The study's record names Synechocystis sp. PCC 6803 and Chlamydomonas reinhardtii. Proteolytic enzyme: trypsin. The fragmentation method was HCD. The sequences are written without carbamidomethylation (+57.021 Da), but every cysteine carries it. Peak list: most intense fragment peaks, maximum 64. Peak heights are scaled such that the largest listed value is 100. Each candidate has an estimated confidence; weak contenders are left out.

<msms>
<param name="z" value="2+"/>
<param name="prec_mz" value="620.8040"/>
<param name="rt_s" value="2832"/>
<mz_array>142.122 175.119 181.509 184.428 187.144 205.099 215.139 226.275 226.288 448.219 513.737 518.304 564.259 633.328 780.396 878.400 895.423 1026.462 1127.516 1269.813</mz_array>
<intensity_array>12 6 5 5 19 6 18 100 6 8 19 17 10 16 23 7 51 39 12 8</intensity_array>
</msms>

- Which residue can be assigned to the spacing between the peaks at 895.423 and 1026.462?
  The gap equals 131.039 and corresponds to methionine (M), which has a residue mass of 131.040.

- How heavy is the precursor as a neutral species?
  The calculation (m/z − 1.00728) × 2 returns 1239.593 Da.

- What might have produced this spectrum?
  LTMDFDTNKR [firm, 99%]

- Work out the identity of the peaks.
  y1	175.119
y4	518.304
y5	633.328
y6	780.396
y7	895.423
y7²⁺	448.219
y8	1026.462
y8²⁺	513.737
y9	1127.516
y9²⁺	564.259
b2	215.139
y7-NH3	878.400
a2	187.144

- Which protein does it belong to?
  Uncharacterized protein (CHLRE_12g498250v5, A8JGK1, Chlamydomonas reinhardtii), residues 24 to 33.

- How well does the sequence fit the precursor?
  Theory gives m/z 620.8032; the error is then +1.3 ppm.

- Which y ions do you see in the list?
  y1, y4, y5, y6, y7, y8 and y9.

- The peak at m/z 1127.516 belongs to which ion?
  At m/z 1127.516: y9, corresponding to the last 9 residues (TMDFDTNKR), charge 1+.